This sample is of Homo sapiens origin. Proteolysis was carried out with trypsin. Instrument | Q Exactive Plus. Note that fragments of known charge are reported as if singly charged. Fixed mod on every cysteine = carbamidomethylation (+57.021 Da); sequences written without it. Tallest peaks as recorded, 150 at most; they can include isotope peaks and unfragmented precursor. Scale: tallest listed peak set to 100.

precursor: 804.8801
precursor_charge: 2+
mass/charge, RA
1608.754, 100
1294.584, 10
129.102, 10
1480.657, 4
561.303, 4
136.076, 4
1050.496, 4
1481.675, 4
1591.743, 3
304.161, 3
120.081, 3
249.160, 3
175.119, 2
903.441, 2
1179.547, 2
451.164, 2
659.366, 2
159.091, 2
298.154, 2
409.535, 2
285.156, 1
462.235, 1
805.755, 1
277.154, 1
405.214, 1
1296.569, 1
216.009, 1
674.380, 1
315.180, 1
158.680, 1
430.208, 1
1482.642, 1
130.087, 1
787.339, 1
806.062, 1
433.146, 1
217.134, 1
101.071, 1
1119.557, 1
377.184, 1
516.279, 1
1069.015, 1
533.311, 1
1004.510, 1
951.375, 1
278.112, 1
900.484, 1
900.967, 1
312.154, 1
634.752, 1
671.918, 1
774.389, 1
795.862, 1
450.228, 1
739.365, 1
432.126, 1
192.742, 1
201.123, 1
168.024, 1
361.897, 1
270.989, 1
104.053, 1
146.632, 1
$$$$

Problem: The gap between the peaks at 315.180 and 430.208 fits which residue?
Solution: The gap comes to 115.028. The residue that fits is aspartate (D), residue mass 115.027.

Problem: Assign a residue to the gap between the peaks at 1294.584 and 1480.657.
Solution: The separation is 186.073, consistent with tryptophan (W) at residue mass 186.079.

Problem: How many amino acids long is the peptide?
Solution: 12 amino acid residues.

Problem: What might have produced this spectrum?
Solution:
- KWDEFEDILEER - 99%

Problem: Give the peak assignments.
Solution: 175.119 y1 | 304.161 y2 | 659.366 y5 | 774.389 y6 | 903.441 y7 | 1050.496 y8 | 1179.547 y9 | 1294.584 y10 | 1480.657 y11 | 315.180 b2 | 430.208 b3 | 298.154 b2-NH3 | 1608.754 p | 120.081 immonium F | 159.091 immonium W

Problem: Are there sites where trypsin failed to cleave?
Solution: It contains 1, located after K1.

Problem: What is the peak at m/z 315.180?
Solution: The peak at m/z 315.180 comes from b2, that is, the first 2 residues (KW), charge 1+.

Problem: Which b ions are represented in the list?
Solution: b2 and b3.